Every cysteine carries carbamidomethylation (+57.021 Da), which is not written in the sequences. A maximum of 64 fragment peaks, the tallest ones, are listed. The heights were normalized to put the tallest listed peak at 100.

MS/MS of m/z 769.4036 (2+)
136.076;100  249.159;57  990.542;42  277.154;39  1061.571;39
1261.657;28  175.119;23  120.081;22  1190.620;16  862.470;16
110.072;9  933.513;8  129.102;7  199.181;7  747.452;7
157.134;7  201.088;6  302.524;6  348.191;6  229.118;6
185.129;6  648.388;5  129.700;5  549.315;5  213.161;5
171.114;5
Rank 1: YLAEAGADVVINFR
Probability correct: 99%
Also possible: none close
Modifications: none; Molecular formula: C70H108N18O21; Calculated monoisotopic mass: 1536.7936 Da; Precursor error: -0.6 ppm; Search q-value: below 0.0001; Observed mass: 1536.793 Da; Residues whose order the peaks leave open: Y1-L2, I11-F13
Explained peaks:
ion	m/z
y1	175.119
y4	549.315
y5	648.388
y6	747.452
y7	862.470
y8	933.513
y9	990.542
y10	1061.571
y11	1190.620
y12	1261.657
b2	277.154
b3	348.191
a2	249.159
internal-LA-CO	157.134
internal-LA	185.129
internal-AE	201.088
internal-VI	213.161
F immonium	120.081
Y immonium	136.076

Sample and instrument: Sample origin: Microbacterium sp. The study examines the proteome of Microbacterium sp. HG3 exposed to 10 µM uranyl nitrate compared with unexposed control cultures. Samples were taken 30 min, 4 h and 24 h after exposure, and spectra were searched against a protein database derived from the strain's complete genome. Recorded for this sample: strain: HG3. The proteins had been digested by trypsin. The experiment used Q Exactive HF as its mass spectrometer.